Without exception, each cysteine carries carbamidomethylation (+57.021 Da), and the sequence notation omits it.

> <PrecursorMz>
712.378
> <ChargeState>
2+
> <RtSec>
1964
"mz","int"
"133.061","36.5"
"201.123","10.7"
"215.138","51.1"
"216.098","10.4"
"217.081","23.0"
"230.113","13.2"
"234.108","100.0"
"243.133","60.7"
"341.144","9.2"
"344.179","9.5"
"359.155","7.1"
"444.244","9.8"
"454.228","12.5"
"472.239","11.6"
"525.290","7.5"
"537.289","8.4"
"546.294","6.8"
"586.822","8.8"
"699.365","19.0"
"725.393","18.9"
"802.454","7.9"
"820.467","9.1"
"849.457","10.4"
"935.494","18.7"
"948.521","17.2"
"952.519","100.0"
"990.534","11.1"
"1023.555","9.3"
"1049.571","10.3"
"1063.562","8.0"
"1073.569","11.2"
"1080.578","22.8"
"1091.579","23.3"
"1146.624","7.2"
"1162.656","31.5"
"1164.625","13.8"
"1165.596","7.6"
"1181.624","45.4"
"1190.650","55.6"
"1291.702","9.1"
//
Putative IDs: {"LETGAPRPPATVTN": 0.99}
Modified residues: none | Elemental formula: C61H102N18O21 | Bond coverage: 9 of 13 | From protein: AP-1 complex subunit mu-1 (AP1M1, Q9BXS5) | Protein positions: 142-155 | Taxon: Homo sapiens | Order taken from the database: L1-E2, P6-R7, P8-A10
Fragment matches: 234.108 y2, 952.519 y9, 243.133 b2, 1190.650 b12, 215.138 a2, 1181.624 y12, 133.061 y1, 1162.656 a12, 1091.579 b11, 217.081 y2-NH3, 1080.578 y11, 699.365 y7, 725.393 b7, 935.494 y9-NH3, 230.113 int. TGA, 454.228 b5-H2O, 472.239 b5, 1073.569 b11-H2O, 990.534 b10, 201.123 int. TV, 216.098 y2-H2O, 444.244 a5, 344.179 b3, 1023.555 y10, 1291.702 b13, 586.822 b12-H2O^2, 537.289 b11-H2O^2, 359.155 int. ETGA, 546.294 b11^2

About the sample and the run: The sample is from Homo sapiens. The fragments were produced by HCD.